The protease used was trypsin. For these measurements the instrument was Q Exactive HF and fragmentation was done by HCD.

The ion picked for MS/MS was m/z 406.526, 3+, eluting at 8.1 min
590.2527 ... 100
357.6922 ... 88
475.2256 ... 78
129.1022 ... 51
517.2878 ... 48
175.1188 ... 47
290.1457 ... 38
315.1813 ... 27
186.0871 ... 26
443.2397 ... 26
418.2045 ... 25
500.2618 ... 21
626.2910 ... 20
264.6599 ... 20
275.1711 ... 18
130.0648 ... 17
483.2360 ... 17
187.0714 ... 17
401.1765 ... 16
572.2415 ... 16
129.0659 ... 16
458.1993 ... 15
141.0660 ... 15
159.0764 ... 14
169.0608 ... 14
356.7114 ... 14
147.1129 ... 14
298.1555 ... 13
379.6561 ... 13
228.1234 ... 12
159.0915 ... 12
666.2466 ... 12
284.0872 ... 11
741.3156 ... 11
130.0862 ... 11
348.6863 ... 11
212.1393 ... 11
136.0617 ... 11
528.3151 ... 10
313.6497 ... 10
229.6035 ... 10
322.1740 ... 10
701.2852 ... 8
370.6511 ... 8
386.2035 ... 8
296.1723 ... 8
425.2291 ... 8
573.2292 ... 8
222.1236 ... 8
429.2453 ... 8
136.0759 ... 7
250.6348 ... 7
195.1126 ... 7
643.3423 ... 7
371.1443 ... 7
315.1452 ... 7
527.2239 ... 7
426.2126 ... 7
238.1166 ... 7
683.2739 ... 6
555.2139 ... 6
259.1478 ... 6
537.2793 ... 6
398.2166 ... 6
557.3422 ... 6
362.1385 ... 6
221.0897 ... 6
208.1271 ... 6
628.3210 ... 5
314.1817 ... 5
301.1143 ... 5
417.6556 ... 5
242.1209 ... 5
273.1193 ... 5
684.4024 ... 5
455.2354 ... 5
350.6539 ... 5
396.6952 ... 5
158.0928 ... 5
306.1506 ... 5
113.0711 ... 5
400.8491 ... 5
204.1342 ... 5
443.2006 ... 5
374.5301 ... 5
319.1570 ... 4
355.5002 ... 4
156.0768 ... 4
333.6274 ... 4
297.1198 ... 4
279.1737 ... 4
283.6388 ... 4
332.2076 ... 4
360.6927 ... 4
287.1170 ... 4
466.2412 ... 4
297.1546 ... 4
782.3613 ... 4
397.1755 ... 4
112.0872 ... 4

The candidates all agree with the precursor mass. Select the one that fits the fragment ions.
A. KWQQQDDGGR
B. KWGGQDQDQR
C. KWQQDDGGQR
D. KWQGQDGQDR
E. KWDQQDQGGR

Choice D, KWQGQDGQDR.

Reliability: high
Fragment annotation:
y5	590.2527
y4	475.2256
y1	175.1188
y2	290.1457
b2	315.1813
internal-QG	186.0871
b3	443.2397
y3	418.2045
b4	500.2618
b4-NH3	483.2360
y3-NH3	401.1765
y5-H2O	572.2415
y4-NH3	458.1993
b2-NH3	298.1555
y7-NH3^2	379.6561
imm. W	159.0915
y4-NH3^2	229.6035
y6-NH3	701.2852
b3-H2O	425.2291
y5-NH3	573.2292
b3^2	222.1236
b4^2	250.6348
internal-WQ	315.1452
b3-NH3	426.2126
y4^2	238.1166
b5	628.3210
internal-GQD	301.1143
b4-NH3^2	242.1209
y2-NH3	273.1193
y6-H2O^2	350.6539
b2^2	158.0928
b5-NH3^2	306.1506
precursor-NH3^3	400.8491
y5-NH3^2	287.1170
b7-H2O	782.3613
imm. R-NH3	112.0872